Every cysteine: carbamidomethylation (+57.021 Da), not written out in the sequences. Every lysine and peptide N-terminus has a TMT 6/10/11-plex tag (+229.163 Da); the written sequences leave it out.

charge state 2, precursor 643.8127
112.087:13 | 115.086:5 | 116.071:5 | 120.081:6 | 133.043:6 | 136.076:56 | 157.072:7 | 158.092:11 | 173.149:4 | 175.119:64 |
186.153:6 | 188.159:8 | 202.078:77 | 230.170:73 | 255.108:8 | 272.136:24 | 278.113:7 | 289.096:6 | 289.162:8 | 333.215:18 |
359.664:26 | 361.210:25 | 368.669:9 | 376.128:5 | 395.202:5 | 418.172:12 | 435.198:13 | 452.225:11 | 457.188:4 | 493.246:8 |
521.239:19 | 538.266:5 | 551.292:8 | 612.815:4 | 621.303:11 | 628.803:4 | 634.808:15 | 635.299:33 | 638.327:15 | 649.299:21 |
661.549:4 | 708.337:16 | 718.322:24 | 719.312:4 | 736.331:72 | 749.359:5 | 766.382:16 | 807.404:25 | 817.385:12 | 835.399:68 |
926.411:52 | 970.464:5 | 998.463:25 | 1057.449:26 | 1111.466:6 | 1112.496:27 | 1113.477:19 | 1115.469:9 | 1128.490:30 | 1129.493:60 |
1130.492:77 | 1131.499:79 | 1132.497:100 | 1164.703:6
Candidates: {"MCQSVYNR": "99%"}
Molecular formula: C50[13C]4H88N15[15N]O16S2
Explained intensity: 57%
Bond coverage: 7 of 7
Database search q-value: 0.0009
Order taken from the database: none
What each peak is: 112.087 [imm R-NH3] | 133.043 [imm C(cam)] | 136.076 [imm Y] | 158.092 [y1-NH3+] | 175.119 [y1+] | 230.170 [tag ion] | 272.136 [y2-NH3+] | 278.113 [int(YN)] | 289.096 [int(CQ)] | 289.162 [y2+] | 333.215 [a1+] | 361.210 [b1+] | 376.128 [int(CQS)] | 435.198 [y3-NH3+] | 452.225 [y3+] | 493.246 [a2+] | 521.239 [b2+] | 551.292 [y4+] | 621.303 [a3+] | 634.808 [precursor-H2O++] | 635.299 [precursor-NH3++] | 638.327 [y5+] | 649.299 [b3+] | 708.337 [a4+] | 718.322 [b4-H2O+] | 736.331 [b4+] | 749.359 [y6-NH3+] | 766.382 [y6+] | 807.404 [a5+] | 817.385 [b5-H2O+] | 835.399 [b5+] | 926.411 [y7+] | 970.464 [a6+] | 998.463 [b6+] | 1112.496 [b7+]

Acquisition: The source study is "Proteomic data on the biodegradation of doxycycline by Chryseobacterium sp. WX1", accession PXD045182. Sample from Chryseobacterium sp. P567. Experimental condition: strain: WX1; material: cells; time: 24 h; medium: doxycycline degradation medium. enzyme=trypsin. For these measurements the instrument was Orbitrap Exploris 480 and fragmentation was done by HCD.